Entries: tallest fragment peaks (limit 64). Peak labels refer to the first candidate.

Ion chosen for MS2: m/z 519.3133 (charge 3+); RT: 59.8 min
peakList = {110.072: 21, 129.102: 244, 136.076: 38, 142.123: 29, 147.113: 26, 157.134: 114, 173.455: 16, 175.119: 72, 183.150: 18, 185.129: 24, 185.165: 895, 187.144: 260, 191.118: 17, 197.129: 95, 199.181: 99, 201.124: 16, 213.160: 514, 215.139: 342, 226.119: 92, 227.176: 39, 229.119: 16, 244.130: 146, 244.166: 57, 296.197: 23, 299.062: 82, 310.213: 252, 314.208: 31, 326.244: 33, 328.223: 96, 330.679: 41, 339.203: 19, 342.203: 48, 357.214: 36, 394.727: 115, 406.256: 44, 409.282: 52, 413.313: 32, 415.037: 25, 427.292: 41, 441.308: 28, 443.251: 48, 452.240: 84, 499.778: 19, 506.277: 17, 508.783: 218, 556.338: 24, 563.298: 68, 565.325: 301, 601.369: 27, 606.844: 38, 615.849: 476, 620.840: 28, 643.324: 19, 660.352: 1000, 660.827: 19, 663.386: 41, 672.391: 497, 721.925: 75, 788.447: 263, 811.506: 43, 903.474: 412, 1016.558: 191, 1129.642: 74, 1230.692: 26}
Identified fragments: 175.119: y1+ | 506.277: y4+ | 563.298: y5+ | 660.352: y6+ | 330.679: y6++ | 788.447: y7+ | 394.727: y7++ | 903.474: y8+ | 452.240: y8++ | 1016.558: y9+ | 508.783: y9++ | 1129.642: y10+ | 565.325: y10++ | 1230.692: y11+ | 615.849: y11++ | 672.391: y12++ | 721.925: y13++ | 213.160: b2+ | 326.244: b3+ | 427.292: b4+ | 643.324: y6-NH3+ | 499.778: y9-H2O++ | 606.844: y11-H2O++ | 663.386: y12-H2O++ | 409.282: b4-H2O+ | 185.165: a2+ | 187.144: IT-CO internal | 197.129: IT-H2O internal | 199.181: LI-CO internal | 201.124: SL internal | 215.139: IT internal | 227.176: LI internal | 229.119: ID internal | 244.130: DK internal | 296.197: VIT-H2O internal | 310.213: ITL-H2O internal | 314.208: VIT internal | 328.223: ITL internal | 342.203: LID internal | 357.214: IDK internal | 441.308: ITLI internal | 443.251: TLID internal
Proposed peptide: LVITLIDKPGSLMR
Reliability: probable
Formula: C70H126N18O19S
Calculated mass: 1554.9167 Da
Mass error: +0.9 ppm
Intensity explained: 87%
Protein: Threonine ammonia-lyase (tdcB, A0AA86ANU8)
Protein positions: 329-342
Measured neutral mass: 1554.918 Da
Stretches of unproven order: S11-M13

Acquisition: Species listed for the study: Sulfurospirillum multivorans and Sulfurospirillum cavolei NBRC 109482. Recorded for this sample: material: cells; extract: crude extract, short SDS gel cleanup. Proteins were proteolysed with trypsin. Spectra were acquired by HCD fragmentation; the instrument was Orbitrap Fusion.